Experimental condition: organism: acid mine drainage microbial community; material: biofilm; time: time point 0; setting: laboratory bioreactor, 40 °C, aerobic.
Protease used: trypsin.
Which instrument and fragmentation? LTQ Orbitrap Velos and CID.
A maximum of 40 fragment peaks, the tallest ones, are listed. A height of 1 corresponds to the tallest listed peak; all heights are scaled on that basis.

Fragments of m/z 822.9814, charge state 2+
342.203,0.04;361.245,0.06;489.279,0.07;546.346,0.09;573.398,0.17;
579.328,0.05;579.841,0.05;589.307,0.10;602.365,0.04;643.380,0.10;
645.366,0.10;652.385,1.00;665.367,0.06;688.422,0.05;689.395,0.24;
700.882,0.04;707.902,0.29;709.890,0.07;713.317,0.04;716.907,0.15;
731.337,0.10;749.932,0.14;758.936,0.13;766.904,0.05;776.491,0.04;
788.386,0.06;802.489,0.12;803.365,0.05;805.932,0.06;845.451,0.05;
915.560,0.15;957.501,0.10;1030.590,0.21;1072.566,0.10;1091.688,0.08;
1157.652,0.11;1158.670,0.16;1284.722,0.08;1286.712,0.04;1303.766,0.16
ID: VIEPDFKKDLVTLK
How sure: 99%
Close rivals: nothing close
Modifications: none | Theoretical neutral mass: 1643.9498 Da | Error: -0.9 ppm | Cleavages seen: 7 of 13 | Neutral mass: 1643.948 Da | Residues whose order the peaks leave open: V1-I2, P4-D5, F6-K8, L10-V11, T12-L13
Assigned peaks: 361.245: y3 +TLK; 573.398: y5 +LV; 688.422: y6 +D; 1091.688: y9 +FKK; 546.346: y9^2; 1303.766: y11 +PD; 652.385: y11^2; 716.907: y12^2 +E; 342.203: b3 +VIE; 1072.566: b9; 1284.722: b11 +LV; 749.932: b13^2 +TL; 643.380: y11-H2O^2; 707.902: y12-H2O^2